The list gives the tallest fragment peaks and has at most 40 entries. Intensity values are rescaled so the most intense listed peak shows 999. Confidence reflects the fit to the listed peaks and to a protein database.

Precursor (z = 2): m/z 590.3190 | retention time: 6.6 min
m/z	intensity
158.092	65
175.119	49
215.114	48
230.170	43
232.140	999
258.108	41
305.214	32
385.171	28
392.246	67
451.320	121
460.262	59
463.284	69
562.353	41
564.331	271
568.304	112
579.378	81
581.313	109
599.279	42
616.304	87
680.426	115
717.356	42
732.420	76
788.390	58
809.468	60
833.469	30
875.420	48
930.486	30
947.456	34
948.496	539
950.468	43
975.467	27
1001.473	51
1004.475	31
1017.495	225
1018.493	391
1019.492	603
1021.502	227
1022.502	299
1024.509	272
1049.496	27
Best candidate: (+304.21)-SATPATDGR, confident, 99%
Modifications: a TMTpro tag on the N-terminus; Explained intensity: 47%; Cleavages seen: 7 of 8; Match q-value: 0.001; Protein match: CaM kinase-like vesicle-associated protein (Camkv, Q3UHL1); Residues: 436-444
Fragment annotation:
| m/z | ion |
|---|---|
| 158.092 | y_1-NH3 |
| 175.119 | y_1 |
| 215.114 | y_2-NH3 |
| 232.140 | y_2 |
| 305.214 | tag ion |
| 385.171 | int PATD |
| 392.246 | b_1 |
| 463.284 | b_2 |
| 564.331 | b_3 |
| 581.313 | precursor-H2O(2+) |
| 599.279 | y_6-NH3 |
| 616.304 | y_6 |
| 717.356 | y_7 |
| 732.420 | b_5 |
| 788.390 | y_8 |
| 833.469 | b_6 |
| 930.486 | b_7-H2O |
| 948.496 | b_7 |

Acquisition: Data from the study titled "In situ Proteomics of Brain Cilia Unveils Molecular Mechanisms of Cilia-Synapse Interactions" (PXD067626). The sample was obtained from Mus musculus. The sample: extract: streptavidin-enriched biotinylated proteins; fraction: fraction 1. Protease used: trypsin. The experiment used HCD for fragmentation.